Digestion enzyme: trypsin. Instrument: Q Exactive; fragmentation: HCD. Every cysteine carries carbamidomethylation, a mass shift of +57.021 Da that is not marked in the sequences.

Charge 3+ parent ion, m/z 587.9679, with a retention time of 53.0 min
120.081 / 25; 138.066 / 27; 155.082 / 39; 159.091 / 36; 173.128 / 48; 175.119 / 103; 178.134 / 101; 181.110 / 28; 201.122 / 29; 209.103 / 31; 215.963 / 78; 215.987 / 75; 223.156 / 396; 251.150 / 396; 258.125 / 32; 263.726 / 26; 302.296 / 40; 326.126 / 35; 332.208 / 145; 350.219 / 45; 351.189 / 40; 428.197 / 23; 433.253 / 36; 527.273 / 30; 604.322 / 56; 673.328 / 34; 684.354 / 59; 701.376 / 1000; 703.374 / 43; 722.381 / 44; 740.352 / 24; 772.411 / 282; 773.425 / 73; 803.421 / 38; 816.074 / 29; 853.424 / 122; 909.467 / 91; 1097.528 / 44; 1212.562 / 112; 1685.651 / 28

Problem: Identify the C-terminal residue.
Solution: Arginine, written R.

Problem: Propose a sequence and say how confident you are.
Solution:
1. HLVTVN(deam)GMHAPGLCVR, probability 0.99

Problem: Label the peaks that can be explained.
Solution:
- 155.08: internal PG
- 173.13: internal VT-CO
- 175.12: y(1)
- 181.11: internal HA-CO
- 201.12: internal VT
- 209.10: internal HA
- 223.16: a(2)
- 251.15: b(2)
- 326.13: internal GMH
- 332.21: b(3)-H2O
- 350.22: b(3)
- 351.19: y(6)^2+
- 428.20: internal PGLC
- 433.25: b(4)-H2O
- 604.32: y(5)
- 684.35: y(6)-NH3
- 701.38: y(6)
- 722.38: b(7)
- 772.41: y(7)
- 853.42: b(8)
- 909.47: y(8)
- 1097.53: y(10)
- 1212.56: y(11)

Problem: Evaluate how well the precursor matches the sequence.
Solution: Calculation gives m/z 587.9678, hence an error of +0.2 ppm.

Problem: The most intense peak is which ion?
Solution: The signal at m/z 701.376 corresponds to y(6), namely the last 6 residues (PGLCVR), charge 1+.